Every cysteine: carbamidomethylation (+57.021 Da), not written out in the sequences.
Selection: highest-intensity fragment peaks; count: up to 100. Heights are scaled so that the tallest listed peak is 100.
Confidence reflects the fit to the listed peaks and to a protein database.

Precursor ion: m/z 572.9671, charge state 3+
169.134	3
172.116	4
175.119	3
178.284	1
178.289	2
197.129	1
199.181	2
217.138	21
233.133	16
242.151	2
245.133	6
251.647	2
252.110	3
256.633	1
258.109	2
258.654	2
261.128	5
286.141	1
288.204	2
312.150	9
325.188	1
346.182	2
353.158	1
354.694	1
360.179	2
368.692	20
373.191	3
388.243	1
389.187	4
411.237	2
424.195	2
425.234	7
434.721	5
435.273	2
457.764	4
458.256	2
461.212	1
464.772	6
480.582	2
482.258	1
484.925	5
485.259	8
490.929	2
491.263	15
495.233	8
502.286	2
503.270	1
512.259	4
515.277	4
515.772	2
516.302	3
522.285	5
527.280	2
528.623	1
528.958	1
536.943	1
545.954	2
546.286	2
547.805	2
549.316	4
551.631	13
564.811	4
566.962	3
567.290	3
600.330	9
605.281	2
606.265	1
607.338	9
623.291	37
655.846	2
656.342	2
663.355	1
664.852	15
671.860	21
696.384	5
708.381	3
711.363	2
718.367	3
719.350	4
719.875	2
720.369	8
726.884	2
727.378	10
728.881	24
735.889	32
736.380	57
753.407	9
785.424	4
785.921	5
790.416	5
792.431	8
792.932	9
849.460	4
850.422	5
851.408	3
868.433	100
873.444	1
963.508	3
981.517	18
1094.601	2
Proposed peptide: NHTAAQLIN(+0.98)GFNFLR, probability 0.99
Modifications: deamidation on N9
Molecular formula: C77H117N23O22
Precursor error: +3.0 ppm
Explained intensity: 50%
Bonds covered: 13 of 14
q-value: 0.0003
Organism: Escherichia coli
Neutral mass: 1715.879 Da
Order taken from the database: N1-H2
Matched peaks: y1 (175.119) | y2 (288.204) | y3 (435.273) | y4 (549.316) | y5 (696.384) | y6 (753.407) | y7 (868.433) | y7++ (434.721) | y8 (981.517) | y8++ (491.263) | y9 (1094.601) | y9++ (547.805) | b2 (252.110) | b3 (353.158) | b4 (424.195) | b5 (495.233) | b6 (623.291) | b6++ (312.150) | b7 (736.380) | b7++ (368.692) | b8 (849.460) | b8++ (425.234) | y7-NH3 (851.408) | b6-H2O (605.281) | b6-NH3 (606.265) | b7-H2O (718.367) | b7-NH3 (719.350) | b7-NH3++ (360.179) | a7 (708.381) | prec-H2O+++ (566.962) | prec-NH3+++ (567.290) | internal-QL (242.151) | internal-IN(+0.98)G (286.141)

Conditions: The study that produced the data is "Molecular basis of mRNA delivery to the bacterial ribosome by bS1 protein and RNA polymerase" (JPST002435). The sample derives from Escherichia coli. The digestion used trypsin. Precursors were fragmented using HCD; instrument: Orbitrap Fusion Lumos.